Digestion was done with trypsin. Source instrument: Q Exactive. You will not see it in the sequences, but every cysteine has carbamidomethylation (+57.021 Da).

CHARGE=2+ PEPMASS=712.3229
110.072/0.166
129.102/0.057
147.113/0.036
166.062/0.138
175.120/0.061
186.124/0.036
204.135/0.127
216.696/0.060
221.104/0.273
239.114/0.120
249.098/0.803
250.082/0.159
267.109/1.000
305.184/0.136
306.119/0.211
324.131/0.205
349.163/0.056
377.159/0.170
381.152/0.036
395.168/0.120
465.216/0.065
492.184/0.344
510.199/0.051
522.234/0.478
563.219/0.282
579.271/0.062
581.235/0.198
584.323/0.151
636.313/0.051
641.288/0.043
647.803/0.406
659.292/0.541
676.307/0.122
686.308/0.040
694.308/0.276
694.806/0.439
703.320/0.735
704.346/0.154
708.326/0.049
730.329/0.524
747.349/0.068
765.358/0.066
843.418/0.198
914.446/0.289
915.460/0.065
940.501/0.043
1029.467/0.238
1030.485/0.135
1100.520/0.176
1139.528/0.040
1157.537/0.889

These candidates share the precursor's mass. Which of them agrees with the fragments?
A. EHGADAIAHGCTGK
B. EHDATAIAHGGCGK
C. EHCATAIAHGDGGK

A fits best.

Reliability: very high
Peaks accounted for:
mz,ion
110.072,imm. H
129.102,y1-H2O
147.113,y1
186.124,y2-H2O
204.135,y2
239.114,a2
249.098,b2-H2O
267.109,b2
305.184,y3
306.119,b3-H2O
324.131,b3
377.159,b4-H2O
381.152,internal HGAD
395.168,b4
465.216,y4
492.184,b5-H2O
510.199,b5
522.234,y5
563.219,b6-H2O
579.271,y12++
581.235,b6
641.288,y6-H2O
647.803,y13++
659.292,y6
676.307,b7-H2O
694.308,b7
703.320,prec-H2O++
730.329,y7
747.349,b8-H2O
765.358,b8
843.418,y8
914.446,y9
1029.467,y10
1100.520,y11
1139.528,y12-H2O
1157.537,y12